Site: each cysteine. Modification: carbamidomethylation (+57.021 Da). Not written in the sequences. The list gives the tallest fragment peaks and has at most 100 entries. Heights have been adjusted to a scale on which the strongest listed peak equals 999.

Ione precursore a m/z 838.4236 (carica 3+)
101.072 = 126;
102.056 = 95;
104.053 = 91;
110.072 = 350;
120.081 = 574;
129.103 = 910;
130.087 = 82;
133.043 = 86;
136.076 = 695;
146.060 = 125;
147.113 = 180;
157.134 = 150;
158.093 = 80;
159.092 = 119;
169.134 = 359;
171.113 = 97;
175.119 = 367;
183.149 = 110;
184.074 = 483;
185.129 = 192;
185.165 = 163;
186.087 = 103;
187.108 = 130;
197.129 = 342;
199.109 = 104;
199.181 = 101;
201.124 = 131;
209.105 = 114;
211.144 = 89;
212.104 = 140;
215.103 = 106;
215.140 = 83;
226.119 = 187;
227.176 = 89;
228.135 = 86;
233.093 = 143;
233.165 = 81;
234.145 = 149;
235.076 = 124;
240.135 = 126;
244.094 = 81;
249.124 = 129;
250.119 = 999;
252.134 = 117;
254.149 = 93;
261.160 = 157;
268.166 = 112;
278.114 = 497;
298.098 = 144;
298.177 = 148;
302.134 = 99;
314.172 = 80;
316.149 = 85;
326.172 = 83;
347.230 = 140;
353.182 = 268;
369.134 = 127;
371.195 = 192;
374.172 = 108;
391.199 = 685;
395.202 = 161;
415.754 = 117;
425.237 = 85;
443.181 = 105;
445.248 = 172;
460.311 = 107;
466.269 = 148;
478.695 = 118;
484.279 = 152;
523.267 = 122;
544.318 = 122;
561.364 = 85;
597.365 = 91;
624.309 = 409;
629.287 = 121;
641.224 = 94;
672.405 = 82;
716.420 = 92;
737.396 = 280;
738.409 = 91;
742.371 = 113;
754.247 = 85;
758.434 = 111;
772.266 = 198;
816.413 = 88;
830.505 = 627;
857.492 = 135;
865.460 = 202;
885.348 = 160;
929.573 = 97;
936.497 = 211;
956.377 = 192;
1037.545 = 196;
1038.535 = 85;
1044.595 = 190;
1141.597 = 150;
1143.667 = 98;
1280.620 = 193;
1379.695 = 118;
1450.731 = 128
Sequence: M[Oxidation]SSFGDMIALSDVVDVPTATIISK (98%)
Elemental formula: C109H181N25O38S2 | Monoisotopic mass: 2512.2441 Da | Precursor mass error: +1.9 ppm | Cleavages seen: 14 of 23 | Protein match: Bifunctional purine biosynthesis protein (ad-5, Q7SDI1) | Neutral mass: 2512.249 Da | Order not fixed by the main ion series: M1-S2, S3-D6, L10-V13, P17-A19
What each peak is: 129.10 y1-H2O | 830.51 y8 | 120.08 imm(F) | 772.27 b7 | 956.38 b9 | 1044.60 y10 | 147.11 y1 | 885.35 b8 | 234.15 y2 | 347.23 y3 | 235.08 b2 | 415.75 y8²⁺ | 460.31 y4 | 1143.67 y11 | 929.57 y9 | 641.22 b6 | 716.42 y7-NH3 | 104.05 imm(M) | 561.36 y5 | 754.25 b7-H2O | 130.09 y1-NH3

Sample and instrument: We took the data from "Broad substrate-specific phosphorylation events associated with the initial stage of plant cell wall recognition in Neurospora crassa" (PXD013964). Species of origin: Neurospora crassa. Recorded for this sample: strain: FGSC 2489; genotype: wild type; medium: Vogel's salts, pre-grown on 2% sucrose; treatment: D-galacturonic acid + L-rhamnose; dose: 1 mM each; time: 2 minute. The proteins were cleaved with trypsin. The data come from Q Exactive.